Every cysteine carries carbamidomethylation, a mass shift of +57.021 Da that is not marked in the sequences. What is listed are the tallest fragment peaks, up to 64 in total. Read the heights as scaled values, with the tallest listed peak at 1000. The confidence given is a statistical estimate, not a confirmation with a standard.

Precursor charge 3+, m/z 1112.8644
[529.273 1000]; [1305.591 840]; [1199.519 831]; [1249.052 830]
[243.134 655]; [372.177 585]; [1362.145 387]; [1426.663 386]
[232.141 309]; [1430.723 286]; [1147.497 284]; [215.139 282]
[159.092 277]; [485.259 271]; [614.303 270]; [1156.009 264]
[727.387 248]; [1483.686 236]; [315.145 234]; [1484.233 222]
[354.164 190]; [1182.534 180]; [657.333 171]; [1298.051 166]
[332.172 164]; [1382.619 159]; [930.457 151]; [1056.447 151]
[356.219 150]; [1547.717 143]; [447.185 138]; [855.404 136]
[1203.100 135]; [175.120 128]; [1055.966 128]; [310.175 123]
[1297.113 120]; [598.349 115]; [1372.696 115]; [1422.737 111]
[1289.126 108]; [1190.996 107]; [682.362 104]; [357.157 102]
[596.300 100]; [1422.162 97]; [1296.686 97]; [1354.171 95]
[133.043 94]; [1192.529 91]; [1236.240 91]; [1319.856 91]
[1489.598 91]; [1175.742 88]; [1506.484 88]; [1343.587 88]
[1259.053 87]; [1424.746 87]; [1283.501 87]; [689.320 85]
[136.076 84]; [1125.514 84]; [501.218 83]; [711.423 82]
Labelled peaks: y1 at 175.120, y2 at 232.141, y5 at 529.273, y6 at 657.333, y8 at 930.457, y10 at 1147.497, y20++ at 1156.009, y21++ at 1199.519, y22++ at 1249.052, y24++ at 1362.145, y25++ at 1426.663, y27++ at 1547.717, b2 at 243.134, b3 at 372.177, b4 at 485.259, b5 at 614.303, b6 at 727.387, y21-NH3++ at 1190.996, b3-H2O at 354.164, b5-H2O at 596.300, a2 at 215.139, int(LEL) at 356.219, int(EELE) at 501.218, immonium C(cam) at 133.043
Possible identities:
1. LEELELLVSSLREQCTMGTGCCLQPAEGR (prob. 0.99)
PTMs: only the fixed ones
Calculated mass: 3335.5618 Da
Precursor error: +2.9 ppm
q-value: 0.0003
Protein's organism: Mus musculus

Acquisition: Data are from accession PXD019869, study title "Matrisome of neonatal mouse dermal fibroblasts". Derived from Mus musculus. Conditions of this sample: material: extracellular matrix deposited by neonatal dermal fibroblasts; genotype: wild type; extract: decellularized matrix, urea solubilized, deglycosylated, Lys-C/trypsin digest. Digest: trypsin. The spectra were recorded on LTQ Orbitrap Velos.